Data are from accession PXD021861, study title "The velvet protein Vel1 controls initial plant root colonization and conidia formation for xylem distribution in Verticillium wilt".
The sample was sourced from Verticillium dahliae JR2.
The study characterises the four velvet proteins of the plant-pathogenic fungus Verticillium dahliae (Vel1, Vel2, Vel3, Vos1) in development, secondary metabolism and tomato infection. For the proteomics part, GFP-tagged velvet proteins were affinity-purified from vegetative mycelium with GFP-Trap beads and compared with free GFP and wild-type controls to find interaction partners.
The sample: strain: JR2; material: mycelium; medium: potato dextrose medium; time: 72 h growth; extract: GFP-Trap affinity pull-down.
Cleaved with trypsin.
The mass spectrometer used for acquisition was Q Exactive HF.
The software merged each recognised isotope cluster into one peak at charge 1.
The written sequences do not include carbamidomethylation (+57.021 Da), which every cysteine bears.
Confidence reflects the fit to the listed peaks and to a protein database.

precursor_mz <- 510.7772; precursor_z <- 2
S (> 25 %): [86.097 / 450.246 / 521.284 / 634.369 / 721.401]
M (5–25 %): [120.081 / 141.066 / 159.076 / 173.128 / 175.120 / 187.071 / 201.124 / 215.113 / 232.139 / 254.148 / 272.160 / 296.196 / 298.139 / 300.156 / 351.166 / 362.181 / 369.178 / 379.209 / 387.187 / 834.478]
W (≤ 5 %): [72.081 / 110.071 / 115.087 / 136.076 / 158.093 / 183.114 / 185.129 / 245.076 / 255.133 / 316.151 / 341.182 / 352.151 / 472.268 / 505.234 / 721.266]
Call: ADLSLAAFGR
Confidence in the match: almost certain, 99%
Modifications: none | Formula: C45H73N13O14 | Calculated mass: 1019.5400 Da | Mass error: -0.1 ppm | Intensity explained: 90% | Cleavages seen: 8 of 9 | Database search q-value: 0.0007 | From protein: Adenosylhomocysteinase (BJF96_g5168, A0A2J8F7L7) | Protein positions: 11-20 | Organism: Verticillium dahliae | Precursor neutral mass: 1019.540 Da | Termini: one end was not made by the enzyme
Peaks accounted for: 521.284 = y5; 86.097 = immonium L/I; 721.401 = y7; 634.369 = y6; 450.246 = y4; 201.124 = internal LS; 369.178 = b4-H2O; 187.071 = b2; 379.209 = y3; 834.478 = y8; 300.156 = b3; 175.120 = y1; 173.128 = internal LS-CO; 362.181 = y3-NH3; 159.076 = a2; 215.113 = y2-NH3; 298.139 = internal DLS-H2O; 120.081 = immonium F; 232.139 = y2; 272.160 = a3; 387.187 = b4; 316.151 = internal DLS; 158.093 = y1-NH3; 183.114 = internal LS-H2O; 185.129 = internal LA